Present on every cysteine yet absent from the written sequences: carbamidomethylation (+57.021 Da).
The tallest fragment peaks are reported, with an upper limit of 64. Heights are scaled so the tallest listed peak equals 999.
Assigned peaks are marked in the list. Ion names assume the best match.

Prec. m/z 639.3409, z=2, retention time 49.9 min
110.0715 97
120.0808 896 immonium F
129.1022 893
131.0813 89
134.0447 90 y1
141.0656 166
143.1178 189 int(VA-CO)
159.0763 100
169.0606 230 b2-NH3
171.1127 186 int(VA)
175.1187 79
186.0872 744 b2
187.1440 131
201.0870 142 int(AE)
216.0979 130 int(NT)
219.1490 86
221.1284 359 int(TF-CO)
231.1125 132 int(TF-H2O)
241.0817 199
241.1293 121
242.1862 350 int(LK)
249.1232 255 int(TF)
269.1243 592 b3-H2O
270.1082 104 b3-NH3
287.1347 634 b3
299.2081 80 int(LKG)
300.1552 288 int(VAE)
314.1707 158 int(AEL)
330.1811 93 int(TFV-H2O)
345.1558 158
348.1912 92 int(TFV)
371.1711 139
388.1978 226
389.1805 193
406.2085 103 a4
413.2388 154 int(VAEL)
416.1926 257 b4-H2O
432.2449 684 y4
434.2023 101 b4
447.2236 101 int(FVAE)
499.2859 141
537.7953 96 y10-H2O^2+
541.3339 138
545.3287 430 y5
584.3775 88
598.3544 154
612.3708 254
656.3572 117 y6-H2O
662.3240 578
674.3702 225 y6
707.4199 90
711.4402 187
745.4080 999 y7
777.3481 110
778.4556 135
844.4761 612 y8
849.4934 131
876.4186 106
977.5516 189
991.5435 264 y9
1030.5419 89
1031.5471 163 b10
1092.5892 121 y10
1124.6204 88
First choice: ANTFVAELKGLD (99%)
PTMs: none; Precursor mass error: +0.7 ppm; Matched intensity: 66%; Bonds covered: 9 of 11; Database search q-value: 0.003; Protein: Malate dehydrogenase, mitochondrial (MDH2, P40926); Peptide ends: one end was not made by the enzyme; Order taken from the database: A1-N2, K9-G10

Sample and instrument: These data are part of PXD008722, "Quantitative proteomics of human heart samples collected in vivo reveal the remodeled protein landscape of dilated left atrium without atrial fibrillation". organism=Homo sapiens. The digestion used trypsin. Which instrument and fragmentation? Q Exactive and HCD.